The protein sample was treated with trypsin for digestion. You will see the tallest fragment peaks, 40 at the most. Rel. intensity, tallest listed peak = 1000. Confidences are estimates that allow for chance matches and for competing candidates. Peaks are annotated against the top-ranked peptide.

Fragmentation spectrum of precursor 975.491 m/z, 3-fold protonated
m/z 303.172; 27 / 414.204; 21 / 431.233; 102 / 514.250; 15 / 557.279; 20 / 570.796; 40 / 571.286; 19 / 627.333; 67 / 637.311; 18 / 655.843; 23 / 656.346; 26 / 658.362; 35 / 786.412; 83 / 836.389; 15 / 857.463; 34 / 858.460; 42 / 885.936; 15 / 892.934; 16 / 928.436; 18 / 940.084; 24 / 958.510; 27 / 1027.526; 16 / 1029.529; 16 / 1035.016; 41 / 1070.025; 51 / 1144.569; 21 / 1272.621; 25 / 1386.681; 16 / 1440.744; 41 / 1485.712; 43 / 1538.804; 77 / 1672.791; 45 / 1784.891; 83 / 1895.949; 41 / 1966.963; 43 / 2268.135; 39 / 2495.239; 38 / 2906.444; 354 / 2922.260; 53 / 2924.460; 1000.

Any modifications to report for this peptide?
No reportable modification.

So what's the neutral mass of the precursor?
2923.451 Da, obtained as 3 × (m/z − 1.00728).

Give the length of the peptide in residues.
A total of 27 residues.

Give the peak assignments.
mz,ion
303.172,y(2) +QR
431.233,y(3) +Q
658.362,y(5) +NI
786.412,y(6) +Q
857.463,y(7) +A
958.510,y(8) +T
1029.529,y(9) +A
1144.569,y(10) +D
1272.621,y(11) +Q
1386.681,y(12) +N
1485.712,y(13) +V
836.389,y(15)²⁺ +GE
1784.891,y(16) +I
892.934,y(16)²⁺
557.279,b(5)
928.436,b(9)
514.250,b(10)²⁺ +V
570.796,b(11)²⁺ +I
627.333,b(12)²⁺ +I
655.843,b(13)²⁺ +G
1538.804,b(15) +EV
1895.949,b(18) +NQD
1966.963,b(19) +A
1070.025,b(21)²⁺ +TA
414.204,y(3)-NH3
2924.460,precursor
656.346,b(13)²⁺ M+1

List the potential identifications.
  DVVKDADGQVIIGEVNQDATAQNIQQR | confident, 99%

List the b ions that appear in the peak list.
b5, b9, b10, b11, b12, b13, b15, b18, b19 and b21.

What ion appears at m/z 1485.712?
You are looking at y(13) at m/z 1485.712, which corresponds to the last 13 residues (VNQDATAQNIQQR), charge 1+.